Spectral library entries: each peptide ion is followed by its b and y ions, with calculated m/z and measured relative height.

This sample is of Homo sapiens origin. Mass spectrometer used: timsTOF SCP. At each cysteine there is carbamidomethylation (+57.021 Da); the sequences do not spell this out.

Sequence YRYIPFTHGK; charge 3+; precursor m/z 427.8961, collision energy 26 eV
343.68 : 100 (y6^2+),
341.19 : 56 (y3),
589.31 : 56 (y5),
483.24 : 51 (b3),
442.24 : 48 (y4),
596.32 : 45 (b4),
320.17 : 44 (b2),
686.36 : 22 (y6)

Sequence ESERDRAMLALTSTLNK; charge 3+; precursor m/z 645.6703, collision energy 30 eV
730.86 : 100 (b13^2+),
837.93 : 96 (b15^2+),
781.39 : 95 (b14^2+),
580.28 : 92 (b10^2+),
636.82 : 76 (b11^2+),
894.95 : 75 (b16^2+),
261.16 : 74 (y2),
562.32 : 74 (y5),
475.29 : 72 (y4),
663.37 : 56 (y6),
387.18 : 46 (b6^2+),
374.24 : 32 (y3),
617.25 : 28 (b5),
659.88 : 18 (y12^2+),
1373.68 : 7 (b12)

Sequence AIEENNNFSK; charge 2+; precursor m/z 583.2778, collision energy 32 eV
981.43 : 100 (y8),
852.38 : 75 (y7),
723.34 : 65 (y6),
609.30 : 39 (y5),
495.26 : 20 (y4),
381.21 : 16 (y3),
443.21 : 13 (b4),
671.30 : 12 (b6),
234.14 : 11 (y2),
932.41 : 9 (b8),
314.17 : 8 (b3),
1094.51 : 8 (y9),
557.26 : 7 (b5),
1019.44 : 6 (b9),
785.34 : 3 (b7)

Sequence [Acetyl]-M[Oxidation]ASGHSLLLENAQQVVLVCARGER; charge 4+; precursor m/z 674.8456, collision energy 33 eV
484.75 : 100 (b9^2+),
424.21 : 89 (y7^2+),
304.16 : 82 (y2),
428.21 : 75 (b8^2+),
968.49 : 57 (b9)

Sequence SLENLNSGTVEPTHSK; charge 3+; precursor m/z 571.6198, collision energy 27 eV
285.16 : 100 (y5^2+),
569.30 : 98 (y5),
698.35 : 98 (y6),
756.87 : 82 (y14^2+),
813.41 : 70 (y15^2+),
692.35 : 66 (y13^2+),
898.46 : 66 (y8),
635.33 : 57 (y12^2+),
557.29 : 52 (b5),
472.25 : 39 (y4),
955.48 : 15 (y9)

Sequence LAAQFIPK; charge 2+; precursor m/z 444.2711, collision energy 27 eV
703.41 : 100 (y6),
632.38 : 98 (y5),
774.45 : 95 (y7),
244.17 : 84 (y2),
384.22 : 81 (b4),
357.25 : 68 (y3),
504.32 : 66 (y4),
531.29 : 53 (b5)

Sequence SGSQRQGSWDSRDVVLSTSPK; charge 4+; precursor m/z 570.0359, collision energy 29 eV
745.39 : 100 (y13^2+),
652.35 : 79 (y12^2+),
788.90 : 66 (y14^2+),
773.85 : 62 (b14^2+),
351.17 : 57 (b7^2+),
594.83 : 57 (y11^2+),
817.41 : 56 (y15^2+),
788.36 : 51 (b8),
244.17 : 50 (y2),
879.93 : 49 (b16^2+),
881.44 : 48 (y16^2+),
724.32 : 47 (b13^2+),
516.25 : 44 (b5),
823.39 : 42 (b15^2+),
331.20 : 40 (y3),
632.36 : 40 (y6),
701.33 : 39 (b7),
731.43 : 38 (y7),
432.25 : 38 (y4),
830.50 : 34 (y8),
1188.66 : 33 (y11),
945.53 : 32 (y9),
519.28 : 25 (y5)

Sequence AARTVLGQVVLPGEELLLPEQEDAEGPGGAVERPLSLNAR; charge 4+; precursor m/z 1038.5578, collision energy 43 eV
1146.56 : 100 (y22^2+),
817.47 : 89 (b16^2+),
554.85 : 85 (b11^2+),
498.30 : 79 (b10^2+),
760.93 : 68 (b15^2+),
770.45 : 58 (y7),
1108.68 : 48 (b11),
874.01 : 33 (b17^2+),
612.38 : 29 (b6),
250.15 : 7 (b5^2+),
1691.39 : 7 (b33^2+)

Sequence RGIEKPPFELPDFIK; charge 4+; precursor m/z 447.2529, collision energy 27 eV
463.27 : 100 (b8^2+),
527.79 : 80 (b9^2+),
584.35 : 80 (b5),
260.20 : 78 (y2),
619.34 : 72 (y5),
522.29 : 66 (y4),
327.21 : 61 (b3)

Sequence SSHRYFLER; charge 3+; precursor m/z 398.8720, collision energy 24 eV
727.38 : 100 (y5),
510.77 : 98 (y7^2+),
304.16 : 77 (y2),
554.29 : 76 (y8^2+),
417.25 : 69 (y3),
442.24 : 68 (y6^2+),
312.13 : 62 (b3),
778.36 : 40 (b6)

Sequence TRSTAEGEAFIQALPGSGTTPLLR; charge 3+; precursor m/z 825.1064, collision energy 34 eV
499.79 : 100 (y10^2+),
998.56 : 94 (y10),
1014.54 : 73 (y20^2+),
646.32 : 67 (b12^2+),
556.33 : 63 (y11^2+),
582.29 : 60 (b11^2+),
681.84 : 58 (b13^2+),
646.32 : 52 (b6),
738.38 : 52 (b14^2+),
887.44 : 50 (b18^2+),
1111.65 : 50 (y11),
591.85 : 46 (y12^2+),
452.21 : 44 (b9^2+),
498.34 : 40 (y4),
525.75 : 40 (b10^2+),
757.46 : 39 (y7),
703.34 : 33 (b7),
599.39 : 28 (y5),
1163.57 : 27 (b11),
832.38 : 26 (b8),
1475.75 : 25 (b14),
844.49 : 24 (y8),
700.44 : 21 (y6),
288.20 : 18 (y2),
1050.49 : 18 (b10),
901.51 : 18 (y9),
903.42 : 17 (b9)

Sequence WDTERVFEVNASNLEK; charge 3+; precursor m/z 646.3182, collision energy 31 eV
787.37 : 100 (b6),
674.32 : 79 (b11^2+),
775.39 : 72 (y7),
388.20 : 69 (y7^2+),
532.25 : 63 (b8^2+),
818.42 : 58 (y14^2+),
403.16 : 56 (b3),
581.78 : 54 (b9^2+),
934.44 : 53 (b7),
502.26 : 49 (y9^2+),
661.35 : 47 (y6),
875.93 : 45 (y15^2+),
590.31 : 44 (y5),
874.46 : 37 (y8),
389.24 : 34 (y3),
767.90 : 32 (y13^2+),
1063.48 : 29 (b8)

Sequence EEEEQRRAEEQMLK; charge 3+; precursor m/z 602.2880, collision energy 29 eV
773.33 : 100 (b12^2+),
707.81 : 61 (b11^2+),
829.88 : 55 (b13^2+),
643.78 : 43 (b10^2+),
502.76 : 36 (y8^2+),
644.84 : 30 (y10^2+),
391.24 : 29 (y3),
519.30 : 26 (y4),
579.26 : 25 (b9^2+),
648.34 : 19 (y5),
260.20 : 19 (y2),
773.89 : 18 (y12^2+),
848.42 : 16 (y7),
709.36 : 15 (y11^2+)